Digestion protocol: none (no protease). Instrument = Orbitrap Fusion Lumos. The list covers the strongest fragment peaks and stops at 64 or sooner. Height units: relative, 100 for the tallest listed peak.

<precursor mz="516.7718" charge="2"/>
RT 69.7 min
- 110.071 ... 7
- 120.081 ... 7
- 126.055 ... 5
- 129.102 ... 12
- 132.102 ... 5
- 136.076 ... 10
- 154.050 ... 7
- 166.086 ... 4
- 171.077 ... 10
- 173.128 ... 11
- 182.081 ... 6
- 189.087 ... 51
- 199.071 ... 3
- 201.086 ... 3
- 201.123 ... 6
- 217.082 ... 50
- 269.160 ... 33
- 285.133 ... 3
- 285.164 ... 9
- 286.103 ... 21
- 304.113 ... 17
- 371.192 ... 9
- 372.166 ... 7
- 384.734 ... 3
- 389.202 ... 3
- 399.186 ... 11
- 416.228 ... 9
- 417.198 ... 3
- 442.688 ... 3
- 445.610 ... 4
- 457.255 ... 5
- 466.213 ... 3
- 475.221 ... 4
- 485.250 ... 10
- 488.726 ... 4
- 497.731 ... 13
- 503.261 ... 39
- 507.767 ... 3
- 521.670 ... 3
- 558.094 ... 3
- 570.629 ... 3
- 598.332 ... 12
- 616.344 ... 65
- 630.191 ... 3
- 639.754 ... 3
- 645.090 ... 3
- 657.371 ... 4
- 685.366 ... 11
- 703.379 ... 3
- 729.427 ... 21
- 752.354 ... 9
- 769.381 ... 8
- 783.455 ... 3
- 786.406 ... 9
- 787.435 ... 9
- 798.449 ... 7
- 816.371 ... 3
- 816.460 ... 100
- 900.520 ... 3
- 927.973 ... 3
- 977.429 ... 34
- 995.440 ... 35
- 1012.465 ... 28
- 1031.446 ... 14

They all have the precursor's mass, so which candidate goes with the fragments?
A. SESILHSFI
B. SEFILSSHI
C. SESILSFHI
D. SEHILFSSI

SESILSFHI, option C. Count the b and y ions that match: 8 for A, 4 for B, 10 for C and 3 for D.

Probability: 0.99
Annotated peaks:
ion	m/z
imm(H)	110.071
imm(F)	120.081
y1	132.102
internal SI-CO	173.128
a2	189.087
b2-H2O	199.071
internal SI	201.123
b2	217.082
y2	269.160
internal FH	285.133
b3-H2O	286.103
b3	304.113
internal SFH	372.166
a4	389.202
b4-H2O	399.186
y3	416.228
b4	417.198
y4-H2O	485.250
y4	503.261
prec-H2O 2+	507.767
y5-H2O	598.332
y5	616.344
y6	729.427
y7-H2O	798.449
y7	816.460